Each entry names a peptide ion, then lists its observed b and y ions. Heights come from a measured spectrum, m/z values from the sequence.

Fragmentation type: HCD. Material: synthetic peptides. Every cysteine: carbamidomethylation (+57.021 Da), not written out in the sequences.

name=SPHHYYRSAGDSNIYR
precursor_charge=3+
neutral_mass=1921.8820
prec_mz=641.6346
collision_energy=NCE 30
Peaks
m=175.119;h=6 [y1+]
m=185.092;h=4 [b2+]
m=322.151;h=8 [b3+]
m=636.281;h=6 [b11++]
m=651.315;h=12 [y11++]
m=652.341;h=12 [y5+]
m=732.847;h=58 [y12++]
m=736.819;h=2 [b13++]
m=793.361;h=4 [b14++]
m=801.376;h=100 [y13++]
m=824.390;h=4 [y7+]
m=869.906;h=24 [y14++]
m=982.459;h=4 [y9+]

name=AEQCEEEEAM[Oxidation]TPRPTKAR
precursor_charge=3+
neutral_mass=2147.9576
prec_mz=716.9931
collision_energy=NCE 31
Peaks
m=175.119;h=19 [y1+]
m=201.087;h=40 [b2+]
m=329.146;h=27 [b3+]
m=413.256;h=9 [y7++]
m=463.780;h=12 [y8++]
m=537.298;h=11 [y9++]
m=572.816;h=36 [y10++]
m=618.219;h=5 [b5+]
m=637.338;h=49 [y11++]
m=701.859;h=72 [y12++]
m=766.380;h=68 [y13++]
m=830.902;h=65 [y14++]
m=910.917;h=100 [y15++]
m=974.946;h=13 [y16++]

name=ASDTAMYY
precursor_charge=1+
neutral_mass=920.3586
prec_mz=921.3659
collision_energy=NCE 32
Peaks
m=159.076;h=12 [b2+]
m=182.081;h=6 [y1+]
m=274.103;h=21 [b3+]
m=345.145;h=45 [y2+]
m=375.151;h=60 [b4+]
m=446.188;h=100 [b5+]
m=476.185;h=6 [y3+]
m=577.229;h=24 [b6+]

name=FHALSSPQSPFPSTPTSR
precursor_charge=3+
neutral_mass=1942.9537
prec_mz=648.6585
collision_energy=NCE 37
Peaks
m=175.119;h=4 [y1+]
m=230.629;h=1 [y4++]
m=262.151;h=2 [y2+]
m=285.135;h=27 [b2+]
m=356.172;h=25 [b3+]
m=363.199;h=2 [y3+]
m=373.196;h=11 [y7++]
m=446.730;h=2 [y8++]
m=460.251;h=17 [y4+]
m=469.256;h=11 [b4+]
m=478.235;h=3 [b9++]
m=556.288;h=5 [b5+]
m=561.299;h=8 [y5+]
m=643.320;h=21 [b6+]
m=648.331;h=20 [y6+]
m=740.373;h=2 [b7+]
m=745.384;h=100 [y7+]
m=868.431;h=5 [b8+]
m=892.452;h=14 [y8+]
m=955.463;h=5 [b9+]
m=989.505;h=31 [y9+]
m=1076.537;h=8 [y10+]
m=1199.584;h=1 [b11+]

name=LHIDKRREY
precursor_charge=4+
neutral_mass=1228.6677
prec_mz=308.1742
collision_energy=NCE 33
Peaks
m=182.081;h=8 [y1+]
m=251.150;h=38 [b2+]
m=304.182;h=9 [b5++]
m=312.167;h=5 [y4++]
m=364.234;h=2 [b3+]
m=372.868;h=6 [y8+++]
m=376.214;h=100 [y5++]
m=433.728;h=17 [y6++]
m=467.225;h=6 [y3+]
m=490.270;h=19 [y7++]

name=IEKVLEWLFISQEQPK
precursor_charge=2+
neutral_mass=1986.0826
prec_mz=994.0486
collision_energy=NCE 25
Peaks
m=243.134;h=4 [b2+]
m=244.166;h=44 [y2+]
m=371.229;h=22 [b3+]
m=372.224;h=13 [y3+]
m=470.297;h=62 [b4+]
m=501.267;h=10 [y4+]
m=583.381;h=41 [b5+]
m=629.325;h=15 [y5+]
m=712.424;h=53 [b6+]
m=716.357;h=68 [y6+]
m=829.441;h=38 [y7+]
m=872.985;h=58 [y14++]
m=898.503;h=45 [b7+]
m=937.507;h=11 [y15++]
m=976.510;h=100 [y8+]
m=1011.587;h=59 [b8+]
m=1089.594;h=66 [y9+]
m=1158.656;h=24 [b9+]
m=1271.740;h=36 [b10+]
m=1275.673;h=86 [y10+]
m=1358.772;h=13 [b11+]
m=1404.716;h=68 [y11+]
m=1486.830;h=4 [b12+]
m=1517.800;h=73 [y12+]
m=1615.873;h=13 [b13+]
m=1616.868;h=38 [y13+]
m=1743.932;h=30 [b14+]
m=1744.963;h=12 [y14+]

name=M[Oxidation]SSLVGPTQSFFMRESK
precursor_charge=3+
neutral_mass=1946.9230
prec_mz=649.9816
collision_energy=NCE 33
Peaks
m=147.113;h=17 [y1+]
m=234.145;h=41 [y2+]
m=235.075;h=51 [b2+]
m=322.107;h=12 [b3+]
m=363.187;h=4 [y3+]
m=435.191;h=3 [b4+]
m=516.253;h=3 [y8++]
m=519.289;h=25 [y4+]
m=534.259;h=2 [b5+]
m=580.282;h=9 [y9++]
m=591.281;h=4 [b6+]
m=630.806;h=4 [y10++]
m=650.329;h=40 [y5+]
m=679.332;h=42 [y11++]
m=688.333;h=23 [b7+]
m=707.843;h=100 [y12++]
m=757.377;h=54 [y13++]
m=797.397;h=24 [y6+]
m=813.919;h=8 [y14++]
m=857.435;h=8 [y15++]
m=900.951;h=8 [y16++]
m=944.466;h=22 [y7+]
m=1031.498;h=38 [y8+]
m=1159.556;h=14 [y9+]
m=1357.657;h=8 [y11+]
m=1414.678;h=11 [y12+]